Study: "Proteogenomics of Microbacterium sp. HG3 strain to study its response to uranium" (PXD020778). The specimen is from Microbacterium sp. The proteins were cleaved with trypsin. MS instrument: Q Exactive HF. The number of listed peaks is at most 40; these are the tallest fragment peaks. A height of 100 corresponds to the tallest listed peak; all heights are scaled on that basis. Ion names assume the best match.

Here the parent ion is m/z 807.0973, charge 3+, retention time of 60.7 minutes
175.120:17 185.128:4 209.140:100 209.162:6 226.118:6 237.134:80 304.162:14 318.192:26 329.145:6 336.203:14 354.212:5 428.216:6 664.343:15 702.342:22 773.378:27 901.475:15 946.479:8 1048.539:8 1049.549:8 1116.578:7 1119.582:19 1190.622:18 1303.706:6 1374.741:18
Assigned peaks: {"175.120": "y1", "304.162": "y2", "702.342": "y6", "773.378": "y7", "901.475": "y8", "1048.539": "y9", "1119.582": "y10", "1190.622": "y11", "1303.706": "y12", "1374.741": "y13", "237.134": "b2", "336.203": "b3", "664.343": "b7", "946.479": "b10", "1116.578": "b12", "318.192": "b3-18", "1049.549": "b22-18(2+)", "209.140": "a2", "185.128": "AL internal", "226.118": "PQ internal", "329.145": "GGVD internal"}
Top candidate: HVVGGVDPQGVALAAFKAPTAEER
ID confidence: 0.99
Modified residues: none
Molecular formula: C107H171N31O33
Theoretical neutral mass: 2418.2656 Da
Precursor mass error: +1.9 ppm
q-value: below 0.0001
Neutral mass: 2418.270 Da
Residues the ladder does not order: H1-V2, G4-D7, P8-G10, P19-E22